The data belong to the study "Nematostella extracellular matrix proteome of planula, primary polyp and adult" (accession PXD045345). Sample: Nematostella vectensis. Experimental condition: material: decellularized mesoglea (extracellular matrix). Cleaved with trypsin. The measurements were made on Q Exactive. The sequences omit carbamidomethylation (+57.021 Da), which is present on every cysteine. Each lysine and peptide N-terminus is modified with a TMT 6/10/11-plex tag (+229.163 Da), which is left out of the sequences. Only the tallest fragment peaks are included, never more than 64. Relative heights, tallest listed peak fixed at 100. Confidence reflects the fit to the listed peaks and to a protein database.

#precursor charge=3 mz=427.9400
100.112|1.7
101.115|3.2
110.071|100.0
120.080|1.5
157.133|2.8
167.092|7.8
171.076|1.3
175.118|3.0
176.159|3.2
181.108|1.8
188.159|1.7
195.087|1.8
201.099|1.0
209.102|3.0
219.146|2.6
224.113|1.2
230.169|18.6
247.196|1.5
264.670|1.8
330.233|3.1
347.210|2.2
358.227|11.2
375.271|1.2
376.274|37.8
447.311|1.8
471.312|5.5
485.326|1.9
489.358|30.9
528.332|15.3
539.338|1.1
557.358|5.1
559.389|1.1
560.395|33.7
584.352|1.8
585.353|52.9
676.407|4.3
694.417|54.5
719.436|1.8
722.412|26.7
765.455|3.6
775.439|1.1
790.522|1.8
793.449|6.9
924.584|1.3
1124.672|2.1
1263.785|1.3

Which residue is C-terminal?
Lysine [K].

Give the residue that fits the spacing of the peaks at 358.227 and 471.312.
Peak-to-peak difference 113.085; matches leucine or isoleucine (L/I), residue mass 113.084.

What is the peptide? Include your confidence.
QLGGHAIK (prob. 0.99)

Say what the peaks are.
* 110.071 = immonium H
* 694.417 = a(5)
* 585.353 = b(4)
* 376.274 = y(1)
* 560.395 = y(3)
* 489.358 = y(2)
* 722.412 = b(5)
* 230.169 = cleaved tag
* 528.332 = b(3)
* 358.227 = b(1)
* 167.092 = internal-GH-CO
* 793.449 = b(6)
* 471.312 = b(2)
* 557.358 = a(4)
* 765.455 = a(6)
* 330.233 = a(1)
* 209.102 = internal-HA
* 195.087 = internal-GH
* 181.108 = internal-HA-CO
* 924.584 = y(7)
* 775.439 = b(6)-H2O

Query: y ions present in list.
y1, y2, y3 and y7.

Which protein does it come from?
Peptidase C1A papain C-terminal domain-containing protein (NEMVEDRAFT_v1g233056, A7SDR5), residues 253 to 260 (not unique: other genes encoding it, 1).

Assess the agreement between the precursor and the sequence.
Calc. m/z 427.9396, error +0.9 ppm.

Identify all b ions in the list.
b1, b2, b3, b4, b5 and b6.